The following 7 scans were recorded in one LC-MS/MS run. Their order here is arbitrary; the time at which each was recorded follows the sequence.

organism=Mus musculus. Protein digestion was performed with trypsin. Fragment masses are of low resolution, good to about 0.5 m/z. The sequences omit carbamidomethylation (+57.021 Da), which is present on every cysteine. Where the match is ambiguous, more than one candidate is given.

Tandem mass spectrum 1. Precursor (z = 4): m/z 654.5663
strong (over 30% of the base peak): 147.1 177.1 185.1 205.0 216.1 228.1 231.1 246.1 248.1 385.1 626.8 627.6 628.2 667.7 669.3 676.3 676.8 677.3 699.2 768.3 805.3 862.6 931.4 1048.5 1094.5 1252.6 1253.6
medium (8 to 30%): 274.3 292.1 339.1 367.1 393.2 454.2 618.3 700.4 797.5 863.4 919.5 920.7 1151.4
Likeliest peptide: LNDKLDYECLVGFENEYKHTK
ID confidence: high, 99%
Annotated peaks: y1 = 147.1, b2 = 228.1, y2 = 248.1, y5++ = 339.1, y3 = 385.1, b4-NH3 = 454.2, y10++ = 626.8, y11++ = 676.8, b6 = 699.2, b6 M+1 = 700.4, y6 = 805.3, b7 = 862.6, y7 = 919.5, y8 = 1048.5, b9 = 1151.4, y10 = 1252.6, y10 M+1 = 1253.6
Elution time: 101.1 minutes

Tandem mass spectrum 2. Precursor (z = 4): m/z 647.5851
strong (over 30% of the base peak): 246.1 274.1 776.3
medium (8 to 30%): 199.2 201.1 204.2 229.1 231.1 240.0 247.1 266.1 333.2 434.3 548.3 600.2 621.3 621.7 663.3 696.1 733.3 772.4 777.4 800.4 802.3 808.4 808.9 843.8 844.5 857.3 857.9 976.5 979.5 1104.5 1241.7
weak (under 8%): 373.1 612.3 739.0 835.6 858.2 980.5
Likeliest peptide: CLVEKGDVAFVKHQTVLDNTEGK
ID confidence: high, 99%
Annotated peaks: y2 = 204.2, a2 = 246.1, b2 = 274.1, y3 = 333.2, b3 = 373.1, y4 = 434.3, y5 = 548.3, y11++ = 621.3, y6 = 663.3, y19+++ = 696.1, b13-H2O++ or y20-H2O+++ = 733.3, y20+++ = 739.0, y21+++ = 772.4, y7 = 776.3, y7 M+1 = 777.4, b7 = 802.3, y14++ = 808.4, y15++ = 843.8, b15++ or y8-H2O = 857.3, y9 = 976.5, y18++ = 979.5, y10 = 1104.5, y11 = 1241.7
Elution time: 75.3 minutes

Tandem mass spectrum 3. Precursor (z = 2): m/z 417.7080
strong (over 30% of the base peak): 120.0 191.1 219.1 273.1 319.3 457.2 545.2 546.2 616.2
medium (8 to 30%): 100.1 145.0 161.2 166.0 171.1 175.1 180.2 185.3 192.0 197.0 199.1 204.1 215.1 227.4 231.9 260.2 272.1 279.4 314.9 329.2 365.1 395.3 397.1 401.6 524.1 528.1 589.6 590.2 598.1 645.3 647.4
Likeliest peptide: AFAPESGR
ID confidence: high, 99%
Annotated peaks: imm. F = 120.0, y1 = 175.1, a2 = 191.1, y2-NH3 = 215.1, b2 = 219.1, y2 = 231.9, b3-H2O = 272.1, y5++ = 273.1, y3 = 319.3, y5 = 545.2, y6 = 616.2
Elution time: 30.4 minutes

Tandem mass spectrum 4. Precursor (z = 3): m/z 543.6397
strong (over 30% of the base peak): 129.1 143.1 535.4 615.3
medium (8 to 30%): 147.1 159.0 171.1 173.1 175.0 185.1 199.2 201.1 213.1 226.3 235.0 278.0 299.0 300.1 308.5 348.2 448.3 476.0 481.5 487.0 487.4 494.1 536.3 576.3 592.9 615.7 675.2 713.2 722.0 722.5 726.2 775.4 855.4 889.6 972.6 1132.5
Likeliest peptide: M[Oxidation]SLVLPPTVVKDSAR
ID confidence: high, 99%
Annotated peaks: y1 = 175.0, b2 = 235.0, b3 = 348.2, y4 = 448.3, y9++ = 487.0, y10++ = 535.4, y5 = 576.3, y6 = 675.2, b8 = 855.4, y9 = 972.6
Elution time: 89.8 minutes

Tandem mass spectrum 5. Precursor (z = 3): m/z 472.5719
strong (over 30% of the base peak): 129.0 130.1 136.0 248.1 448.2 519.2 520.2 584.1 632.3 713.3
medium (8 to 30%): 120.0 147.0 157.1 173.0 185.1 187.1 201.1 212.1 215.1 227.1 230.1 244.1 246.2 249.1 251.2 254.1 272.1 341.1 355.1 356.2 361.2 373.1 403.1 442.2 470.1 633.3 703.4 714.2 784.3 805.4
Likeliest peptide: NPEENEAIASITK
ID confidence: high, 99%
Annotated peaks: y1-H2O = 129.0, y1 = 147.0, b2 = 212.1, y2-H2O = 230.1, y2 = 248.1, b3 = 341.1, y3 = 361.2, y4 = 448.2, b4 = 470.1, y5 = 519.2, y5 M+1 = 520.2, b5 = 584.1, y6 = 632.3, y6 M+1 = 633.3, y7 = 703.4, b6 = 713.3, b6 M+1 = 714.2, b7 = 784.3
Elution time: 70.7 minutes

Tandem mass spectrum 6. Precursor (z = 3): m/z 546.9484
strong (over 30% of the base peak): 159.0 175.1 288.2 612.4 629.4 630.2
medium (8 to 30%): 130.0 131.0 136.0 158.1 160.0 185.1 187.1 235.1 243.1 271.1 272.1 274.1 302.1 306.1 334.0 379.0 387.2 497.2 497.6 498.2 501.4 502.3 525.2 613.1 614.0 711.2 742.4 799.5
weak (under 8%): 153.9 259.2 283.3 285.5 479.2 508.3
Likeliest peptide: VSM[Oxidation]YVDWIQNVLR
ID confidence: high, 99%
Annotated peaks: imm. Y = 136.0, y1-NH3 = 158.1, imm. W = 159.0, y1 = 175.1, b2 = 187.1, y2-NH3 = 271.1, y2 = 288.2, a3 = 306.1, b3 = 334.0, y3 = 387.2, b4-H2O = 479.2, b4 = 497.2, y4 = 501.4, y4 M+1 = 502.3, y5-NH3 = 612.4, y5 = 629.4, b6 = 711.2, y6 = 742.4
Elution time: 130.6 minutes

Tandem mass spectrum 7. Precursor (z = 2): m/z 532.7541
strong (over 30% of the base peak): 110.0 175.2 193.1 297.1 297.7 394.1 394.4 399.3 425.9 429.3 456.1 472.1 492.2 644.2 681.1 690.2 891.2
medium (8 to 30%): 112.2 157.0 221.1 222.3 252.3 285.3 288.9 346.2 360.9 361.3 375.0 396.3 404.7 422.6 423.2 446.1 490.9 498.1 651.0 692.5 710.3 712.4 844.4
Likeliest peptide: GYGPPHGHSR
ID confidence: high, 99%
Annotated peaks: imm. H = 110.0, y1-H2O = 157.0, y1 = 175.2, a2 = 193.1, b2 = 221.1, y5++ = 297.1, b4 = 375.0, y7++ = 394.1, y3 = 399.3, y8++ = 422.6, y4 = 456.1, b5 = 472.1, y6 = 690.2, y8 = 844.4
Elution time: 17.6 minutes